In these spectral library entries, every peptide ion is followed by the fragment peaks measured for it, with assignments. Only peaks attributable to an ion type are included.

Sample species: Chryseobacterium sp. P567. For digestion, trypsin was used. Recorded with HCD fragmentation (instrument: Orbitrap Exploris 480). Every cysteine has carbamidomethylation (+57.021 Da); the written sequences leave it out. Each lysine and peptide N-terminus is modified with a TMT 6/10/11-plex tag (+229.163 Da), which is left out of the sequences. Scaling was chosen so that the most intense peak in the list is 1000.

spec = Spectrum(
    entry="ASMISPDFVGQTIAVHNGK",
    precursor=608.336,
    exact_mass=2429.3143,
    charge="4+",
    peak_list=[
    (110.071, 246, "imm(H)"),
    (120.081, 1000, "imm(F)"),
    (157.097, 59, "int VG"),
    (185.092, 173, "int SP"),
    (186.087, 121, "int GQ"),
    (187.144, 46, "int TI-CO"),
    (213.087, 717, "int PD"),
    (215.139, 54, "int TI"),
    (230.170, 133, "whole tag"),
    (263.102, 50, "int DF"),
    (269.124, 130, "int GQT-H2O"),
    (286.176, 74, "int TIA"),
    (287.135, 172, "int GQT"),
    (300.119, 190, "int SPD"),
    (301.207, 89, "b1+"),
    (334.190, 48, "y4-NH3++"),
    (342.703, 350, "y4++"),
    (360.156, 259, "int PDF"),
    (376.276, 89, "y1+"),
    (388.239, 263, "b2+"),
    (392.237, 102, "y5++"),
    (419.193, 62, "int SMIS"),
    (427.756, 161, "y6++"),
    (433.297, 375, "y2+"),
    (484.298, 83, "y7++"),
    (491.285, 167, "a3+"),
    (501.270, 49, "b3-H2O+"),
    (519.280, 856, "b3+"),
    (530.314, 52, "y3-NH3+"),
    (534.822, 166, "y8++"),
    (547.340, 703, "y3+"),
    (590.340, 65, "y9-NH3++"),
    (598.850, 50, "y9++"),
    (604.369, 139, "a4+"),
    (618.357, 82, "y10-H2O++"),
    (618.851, 113, "y10-NH3++"),
    (627.362, 575, "y10++"),
    (632.364, 800, "b4+"),
    (667.372, 58, "y4-NH3+"),
    (676.896, 140, "y11++"),
    (684.399, 887, "y4+"),
    (691.402, 95, "a5+"),
    (701.385, 169, "b5-H2O+"),
    (719.396, 927, "b5+"),
    (750.430, 67, "y12++"),
    (783.467, 321, "y5+"),
    (807.942, 53, "y13++"),
    (854.503, 407, "y6+"),
    (931.474, 705, "b7+"),
    (967.588, 93, "y7+"),
    (1068.638, 84, "y8+"),
    (1078.543, 149, "b8+")
]
)
ID confidence: firm, 99%

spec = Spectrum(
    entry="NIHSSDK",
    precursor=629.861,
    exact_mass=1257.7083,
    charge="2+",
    peak_list=[
    (110.071, 78, "imm(H)"),
    (225.098, 26, "int HS"),
    (230.170, 887, "whole tag"),
    (251.150, 38, "int IH"),
    (316.218, 156, "a1+"),
    (344.213, 1000, "b1+"),
    (376.276, 862, "y1+"),
    (392.710, 37, "y5-H2O++"),
    (401.716, 64, "y5++"),
    (427.158, 32, "int HSSD"),
    (429.302, 442, "a2+"),
    (457.297, 698, "b2+"),
    (491.302, 112, "y2+"),
    (566.361, 149, "a3+"),
    (578.334, 363, "y3+"),
    (594.356, 431, "b3+"),
    (620.855, 220, "precursor-H2O++"),
    (621.349, 303, "precursor-NH3++"),
    (647.356, 36, "y4-H2O+"),
    (653.391, 47, "a4+"),
    (665.366, 818, "y4+"),
    (681.388, 180, "b4+"),
    (768.421, 47, "b5+"),
    (784.414, 66, "y5-H2O+"),
    (802.424, 827, "y5+"),
    (865.436, 27, "b6-H2O+"),
    (883.445, 500, "b6+"),
    (915.508, 288, "y6+")
]
)
ID confidence: firm, 99%